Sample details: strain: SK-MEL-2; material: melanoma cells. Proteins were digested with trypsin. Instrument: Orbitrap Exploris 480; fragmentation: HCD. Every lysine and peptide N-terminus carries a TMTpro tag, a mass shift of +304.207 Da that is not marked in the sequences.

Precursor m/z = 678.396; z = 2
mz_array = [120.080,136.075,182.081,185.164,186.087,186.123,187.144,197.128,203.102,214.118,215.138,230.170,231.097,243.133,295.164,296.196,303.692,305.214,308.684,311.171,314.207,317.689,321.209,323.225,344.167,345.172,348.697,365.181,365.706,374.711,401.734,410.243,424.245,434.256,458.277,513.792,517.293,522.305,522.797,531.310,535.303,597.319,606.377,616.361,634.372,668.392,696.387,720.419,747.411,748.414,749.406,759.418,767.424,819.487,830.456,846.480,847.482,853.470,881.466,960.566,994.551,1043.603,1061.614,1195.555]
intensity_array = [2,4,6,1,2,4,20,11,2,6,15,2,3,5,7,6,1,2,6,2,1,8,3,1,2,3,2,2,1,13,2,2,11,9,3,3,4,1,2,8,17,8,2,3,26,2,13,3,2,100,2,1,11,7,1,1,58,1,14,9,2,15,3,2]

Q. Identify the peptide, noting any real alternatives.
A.
- ETVNVITLY (fairly confident, 90%)

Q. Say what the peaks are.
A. y1 182.081; y2 295.164; b1 434.256; b2 535.303; b3 634.372; b4 748.414; b5 847.482; b6 960.566; b7 1061.614; b2-H2O 517.293; b3-H2O 616.361; b5-NH3 830.456; b7-H2O 1043.603; a3 606.377; a4 720.419; a5 819.487; int(VN-CO) 186.123; int(IT-CO) 187.144; int(IT-H2O) 197.128; int(VN) 214.118; int(IT) 215.138; int(VIT-H2O) 296.196; int(VIT) 314.207; immonium Y 136.075; whole tag 305.214

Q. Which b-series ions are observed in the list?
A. b1, b2, b3, b4, b5, b6 and b7.